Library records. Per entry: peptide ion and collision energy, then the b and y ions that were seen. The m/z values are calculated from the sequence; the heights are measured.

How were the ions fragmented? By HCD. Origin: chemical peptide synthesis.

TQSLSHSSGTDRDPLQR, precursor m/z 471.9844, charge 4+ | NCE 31
Masse 175.119, Int. 1197 y1
Masse 230.114, Int. 2151 b2
Masse 303.178, Int. 208 y2
Masse 392.725, Int. 1251 y6^2
Masse 450.238, Int. 227 y7^2
Masse 456.892, Int. 2891 y12^3
Masse 485.903, Int. 3730 y13^3
Masse 513.314, Int. 3689 y4
Masse 523.597, Int. 1132 y14^3
Masse 529.273, Int. 818 y9^2
Masse 552.608, Int. 10000 y15^3
Masse 572.789, Int. 2681 y10^2
Masse 595.294, Int. 550 y16^3
Masse 616.305, Int. 5479 y11^2
Masse 684.834, Int. 2001 y12^2
Masse 728.350, Int. 4609 y13^2
Masse 784.892, Int. 516 y14^2

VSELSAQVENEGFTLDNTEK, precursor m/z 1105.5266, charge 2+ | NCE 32
Masse 147.113, Int. 1414 y1
Masse 187.108, Int. 1691 b2
Masse 276.155, Int. 1120 y2
Masse 316.150, Int. 4817 b3
Masse 377.203, Int. 1665 y3
Masse 429.234, Int. 2408 b4
Masse 491.246, Int. 5781 y4
Masse 516.266, Int. 607 b5
Masse 587.304, Int. 1589 b6
Masse 606.273, Int. 6621 y5
Masse 715.362, Int. 2922 b7
Masse 719.357, Int. 3408 y6
Masse 814.430, Int. 1399 b8
Masse 820.405, Int. 6646 y7
Masse 967.473, Int. 2671 y8
Masse 1024.495, Int. 10000 y9
Masse 1153.537, Int. 3176 y10
Masse 1267.580, Int. 5581 y11
Masse 1396.623, Int. 8530 y12
Masse 1495.691, Int. 6328 y13
Masse 1623.750, Int. 1963 y14
Masse 1694.787, Int. 2380 y15
Masse 1781.819, Int. 2445 y16

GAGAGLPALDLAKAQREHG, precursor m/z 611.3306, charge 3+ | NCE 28
Masse 129.066, Int. 611 b2
Masse 186.087, Int. 1260 b3
Masse 213.098, Int. 133 y2
Masse 257.124, Int. 488 b4
Masse 314.146, Int. 418 b5
Masse 342.141, Int. 49 y3
Masse 413.220, Int. 91 y7^2
Masse 427.230, Int. 524 b6
Masse 448.738, Int. 69 y8^2
Masse 498.242, Int. 84 y4
Masse 505.281, Int. 256 y9^2
Masse 562.794, Int. 107 y10^2
Masse 619.336, Int. 262 y11^2
Masse 626.300, Int. 149 y5
Masse 654.855, Int. 289 y12^2
Masse 697.338, Int. 356 y6
Masse 703.381, Int. 10000 y13^2
Masse 759.923, Int. 664 y14^2
Masse 788.434, Int. 3450 y15^2
Masse 823.952, Int. 510 y16^2
Masse 825.433, Int. 374 y7
Masse 852.463, Int. 1603 y17^2
Masse 896.470, Int. 279 y8
Masse 1007.552, Int. 41 b12
Masse 1009.554, Int. 270 y9
Masse 1124.581, Int. 157 y10
Masse 1237.665, Int. 39 y11
Masse 1405.755, Int. 105 y13

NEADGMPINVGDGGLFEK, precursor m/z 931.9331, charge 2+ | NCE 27
Masse 244.093, Int. 2472 b2
Masse 315.130, Int. 1304 b3
Masse 430.157, Int. 850 b4
Masse 618.219, Int. 1218 b6
Masse 623.327, Int. 1237 y12^2
Masse 650.351, Int. 995 y6
Masse 822.399, Int. 2056 y8
Masse 921.468, Int. 974 y9
Masse 1035.510, Int. 1880 y10
Masse 1245.647, Int. 10000 y12
Masse 1376.688, Int. 707 y13
Masse 1433.709, Int. 869 y14

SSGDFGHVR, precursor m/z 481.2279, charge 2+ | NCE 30
Masse 175.071, Int. 4417 b2
Masse 175.119, Int. 5220 y1
Masse 274.187, Int. 618 y2
Masse 308.172, Int. 584 y5^2
Masse 365.685, Int. 623 y6^2
Masse 394.196, Int. 2546 y7^2
Masse 437.712, Int. 2544 y8^2
Masse 468.268, Int. 2637 y4
Masse 615.336, Int. 1350 y5
Masse 730.363, Int. 1169 y6
Masse 787.385, Int. 10000 y7
Masse 874.417, Int. 1068 y8

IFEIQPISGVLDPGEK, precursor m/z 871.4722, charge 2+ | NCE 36
Masse 147.113, Int. 402 y1
Masse 261.160, Int. 4421 b2
Masse 276.155, Int. 259 y2
Masse 333.177, Int. 514 y3
Masse 390.202, Int. 4695 b3
Masse 430.230, Int. 10000 y4
Masse 503.286, Int. 313 b4
Masse 545.257, Int. 802 y5
Masse 658.341, Int. 655 y6
Masse 757.409, Int. 90 y7
Masse 814.430, Int. 531 y8
Masse 901.463, Int. 930 y9
Masse 1014.547, Int. 244 y10
Masse 1111.599, Int. 2407 y11
Masse 1239.658, Int. 81 y12

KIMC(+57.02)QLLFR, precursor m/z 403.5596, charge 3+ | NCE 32
Masse 175.119, Int. 6723 y1
Masse 242.186, Int. 898 b2
Masse 322.187, Int. 5877 y2
Masse 373.227, Int. 1978 b3
Masse 435.271, Int. 10000 y3
Masse 533.257, Int. 672 b4
Masse 548.355, Int. 3113 y4
Masse 661.316, Int. 827 b5
Masse 774.400, Int. 272 b6

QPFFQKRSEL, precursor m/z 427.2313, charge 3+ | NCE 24
Masse 132.102, Int. 1365 y1
Masse 316.690, Int. 499 y5^2
Masse 348.177, Int. 107 y3
Masse 380.719, Int. 1805 y6^2
Masse 388.708, Int. 339 b6^2
Masse 454.253, Int. 10000 y7^2
Masse 504.278, Int. 770 y4
Masse 527.788, Int. 9814 y8^2
Masse 574.796, Int. 2876 b9^2
Masse 576.314, Int. 1835 y9^2
Masse 760.431, Int. 688 y6

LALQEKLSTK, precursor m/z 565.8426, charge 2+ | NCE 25
Masse 147.113, Int. 1654 y1
Masse 185.128, Int. 2695 b2
Masse 248.160, Int. 878 y2
Masse 298.213, Int. 861 b3
Masse 335.193, Int. 1050 y3
Masse 417.240, Int. 857 y7^2
Masse 426.271, Int. 715 b4
Masse 448.277, Int. 620 y4
Masse 473.782, Int. 10000 y8^2
Masse 509.301, Int. 4958 y9^2
Masse 555.314, Int. 620 b5
Masse 576.372, Int. 1046 y5
Masse 683.409, Int. 566 b6
Masse 705.414, Int. 2008 y6
Masse 796.493, Int. 709 b7
Masse 833.473, Int. 3132 y7
Masse 883.525, Int. 694 b8
Masse 946.557, Int. 2605 y8
Masse 984.572, Int. 402 b9
Masse 1017.594, Int. 423 y9

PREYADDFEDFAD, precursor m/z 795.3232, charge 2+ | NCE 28
Masse 134.045, Int. 399 y1
Masse 205.082, Int. 1650 y2
Masse 254.161, Int. 238 b2
Masse 352.150, Int. 611 y3
Masse 366.669, Int. 27 b6^2
Masse 383.204, Int. 155 b3
Masse 424.183, Int. 463 b7^2
Masse 467.177, Int. 159 y4
Masse 497.717, Int. 424 b8^2
Masse 546.267, Int. 385 b4
Masse 562.238, Int. 1094 b9^2
Masse 596.220, Int. 123 y5
Masse 617.304, Int. 629 b5
Masse 619.752, Int. 10000 b10^2
Masse 693.286, Int. 1439 b11^2
Masse 728.804, Int. 542 b12^2
Masse 732.331, Int. 976 b6
Masse 743.288, Int. 68 y6
Masse 847.358, Int. 1886 b7
Masse 994.427, Int. 1033 b8
Masse 1123.469, Int. 1539 b9
Masse 1238.496, Int. 4663 b10
Masse 1385.564, Int. 823 b11